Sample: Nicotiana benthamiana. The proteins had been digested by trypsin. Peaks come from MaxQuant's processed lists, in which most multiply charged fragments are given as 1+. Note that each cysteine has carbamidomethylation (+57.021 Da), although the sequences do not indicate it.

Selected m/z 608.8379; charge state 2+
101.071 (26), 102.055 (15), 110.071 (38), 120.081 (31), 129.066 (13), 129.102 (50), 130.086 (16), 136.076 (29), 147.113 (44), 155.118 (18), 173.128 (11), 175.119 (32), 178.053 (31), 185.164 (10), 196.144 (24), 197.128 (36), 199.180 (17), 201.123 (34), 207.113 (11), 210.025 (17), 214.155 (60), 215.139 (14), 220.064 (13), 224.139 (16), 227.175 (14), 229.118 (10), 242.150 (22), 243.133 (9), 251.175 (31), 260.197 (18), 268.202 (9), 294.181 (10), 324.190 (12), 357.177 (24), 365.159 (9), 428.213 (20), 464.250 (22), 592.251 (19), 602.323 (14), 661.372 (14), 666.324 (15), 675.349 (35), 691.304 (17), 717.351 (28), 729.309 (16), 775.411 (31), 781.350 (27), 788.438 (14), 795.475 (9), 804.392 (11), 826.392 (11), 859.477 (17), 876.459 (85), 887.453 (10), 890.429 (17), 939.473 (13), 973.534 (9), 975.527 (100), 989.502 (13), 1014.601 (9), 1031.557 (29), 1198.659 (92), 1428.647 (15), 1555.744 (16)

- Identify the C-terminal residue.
  It is lysine (K).

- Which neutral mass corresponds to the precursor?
  1215.661 Da, found by subtracting 1.00728 from the m/z and multiplying the difference by 2.

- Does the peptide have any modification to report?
  No.

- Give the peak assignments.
  147.113,y1 +K
260.197,y2 +L
661.372,y5 +CQL
775.411,y6 +N
876.459,y7 +T
975.527,y8 +V
242.150,b2 +QI
129.102,y1-H2O
130.086,y1-NH3
224.139,b2-H2O
324.190,b3-NH3
826.392,b7-H2O
939.473,b8-H2O
101.071,a1
214.155,a2

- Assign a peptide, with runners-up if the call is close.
  QIVTNCQLLK
How sure: very high, 99%

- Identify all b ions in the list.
  b2.

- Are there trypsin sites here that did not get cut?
  None.

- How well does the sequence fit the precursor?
  The deviation from the calculated m/z of 608.8395 is -2.7 ppm.

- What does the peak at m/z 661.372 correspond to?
  The ion at m/z 661.372 is y5, corresponding to the last 5 residues (CQLLK), charge 1+.